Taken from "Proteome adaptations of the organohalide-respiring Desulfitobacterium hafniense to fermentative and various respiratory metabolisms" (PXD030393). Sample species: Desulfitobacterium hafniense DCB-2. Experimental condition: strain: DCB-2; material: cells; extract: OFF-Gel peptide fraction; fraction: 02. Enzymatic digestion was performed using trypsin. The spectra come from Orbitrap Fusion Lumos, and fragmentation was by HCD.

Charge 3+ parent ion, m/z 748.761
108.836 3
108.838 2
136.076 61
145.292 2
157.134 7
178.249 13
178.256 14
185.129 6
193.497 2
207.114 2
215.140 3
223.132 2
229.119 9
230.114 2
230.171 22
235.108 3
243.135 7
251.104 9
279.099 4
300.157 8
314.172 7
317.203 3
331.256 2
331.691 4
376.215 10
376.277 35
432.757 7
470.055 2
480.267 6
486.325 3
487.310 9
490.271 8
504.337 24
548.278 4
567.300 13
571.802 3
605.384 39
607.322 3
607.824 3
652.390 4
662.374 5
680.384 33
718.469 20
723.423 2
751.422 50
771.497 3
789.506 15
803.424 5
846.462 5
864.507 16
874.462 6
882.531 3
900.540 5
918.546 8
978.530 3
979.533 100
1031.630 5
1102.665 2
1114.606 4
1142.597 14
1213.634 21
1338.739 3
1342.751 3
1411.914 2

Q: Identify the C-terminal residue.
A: That is lysine (K).

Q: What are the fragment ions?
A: y1 (376.28), y2 (504.34), y3 (605.38), y4 (718.47), y5 (789.51), y6 (918.55), y7 (1031.63), y8 (1102.67), b1 (317.20), b2 (480.27), b3 (567.30), b4 (680.38), b5 (751.42), b6 (864.51), b7 (979.53), b8 (1142.60), b9 (1213.63), y2-H2O (486.33), y2-NH3 (487.31), y5-H2O (771.50), y6-H2O (900.54), b4-H2O (662.37), a4 (652.39), a5 (723.42), a8 (1114.61), internal LA-CO (157.13), internal LA (185.13), internal YA-CO (207.11), internal LT (215.14), internal LD (229.12), internal TQ (230.11), internal YA (235.11), internal LE (243.14), internal YS (251.10), internal DY (279.10), internal ALD (300.16), internal ALE (314.17), immonium Y (136.08), intact tag (230.17)

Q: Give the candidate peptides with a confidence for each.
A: [+229.1629]-SYSLALDYALEALTQK[+229.1629]
Probability correct: 99%

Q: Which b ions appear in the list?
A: b1, b2, b3, b4, b5, b6, b7, b8 and b9.

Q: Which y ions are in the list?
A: y1, y2, y3, y4, y5, y6, y7 and y8.

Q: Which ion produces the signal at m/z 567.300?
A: m/z 567.300, ion b3, the first 3 residues (SYS), charge 1+.

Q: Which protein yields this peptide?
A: 3-dehydroquinate dehydratase (aroQ, B8FQ77), residues 130 to 145.